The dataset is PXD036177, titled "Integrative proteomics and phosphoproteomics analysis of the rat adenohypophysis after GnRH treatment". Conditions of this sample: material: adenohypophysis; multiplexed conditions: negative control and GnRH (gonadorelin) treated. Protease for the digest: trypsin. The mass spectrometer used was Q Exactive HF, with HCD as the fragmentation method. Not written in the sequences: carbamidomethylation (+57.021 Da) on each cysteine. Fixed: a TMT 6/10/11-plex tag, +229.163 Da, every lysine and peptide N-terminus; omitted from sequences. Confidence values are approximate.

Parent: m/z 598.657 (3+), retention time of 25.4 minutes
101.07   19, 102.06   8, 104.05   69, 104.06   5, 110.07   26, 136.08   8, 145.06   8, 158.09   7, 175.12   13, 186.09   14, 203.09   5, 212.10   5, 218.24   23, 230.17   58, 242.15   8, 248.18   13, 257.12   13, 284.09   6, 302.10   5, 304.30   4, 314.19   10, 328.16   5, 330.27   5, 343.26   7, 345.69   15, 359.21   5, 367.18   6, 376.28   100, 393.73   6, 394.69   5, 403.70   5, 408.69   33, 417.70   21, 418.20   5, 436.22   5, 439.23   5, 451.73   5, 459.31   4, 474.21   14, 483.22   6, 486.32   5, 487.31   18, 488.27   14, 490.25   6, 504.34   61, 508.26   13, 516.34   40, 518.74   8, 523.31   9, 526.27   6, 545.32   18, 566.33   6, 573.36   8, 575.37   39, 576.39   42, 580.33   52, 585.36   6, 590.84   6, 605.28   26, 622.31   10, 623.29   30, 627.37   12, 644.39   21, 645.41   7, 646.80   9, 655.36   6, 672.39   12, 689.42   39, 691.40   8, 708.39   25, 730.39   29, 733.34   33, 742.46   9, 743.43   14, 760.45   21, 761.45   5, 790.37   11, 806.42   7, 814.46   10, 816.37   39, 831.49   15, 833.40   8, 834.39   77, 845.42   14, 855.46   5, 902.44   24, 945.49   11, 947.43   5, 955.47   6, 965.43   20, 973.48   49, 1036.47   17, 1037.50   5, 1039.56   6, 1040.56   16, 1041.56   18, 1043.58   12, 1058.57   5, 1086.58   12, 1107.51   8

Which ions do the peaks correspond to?
- y1 +K, 376.28
- y2 +M(+15.99), 523.31
- y3 +G, 580.33
- y4 +Q, 708.39
- b3 +NSG, 488.27
- b5 +IE, 730.39
- b6 +N(+0.98), 845.42
- b7 +G, 902.44
- b8 +A, 973.48
- y2-CH4SO, 459.31
- y3-CH4SO, 516.34
- y4-CH4SO, 644.39
- b8-H2O, 955.47
- a8, 945.49
- int(GAL), 242.15
- int(EN(+0.98)G-H2O), 284.09
- int(EN(+0.98)G), 302.10
- immonium Q, 101.07
- immonium E, 102.06
- immonium M, 104.05
- intact tag, 230.17

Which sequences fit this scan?
NSGIEN(+0.98)GALQGM(+15.99)K (confidence 0.99)

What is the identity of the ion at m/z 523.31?
The annotation at m/z 523.31 is y2, which stands for the last 2 residues (MK), charge 1+.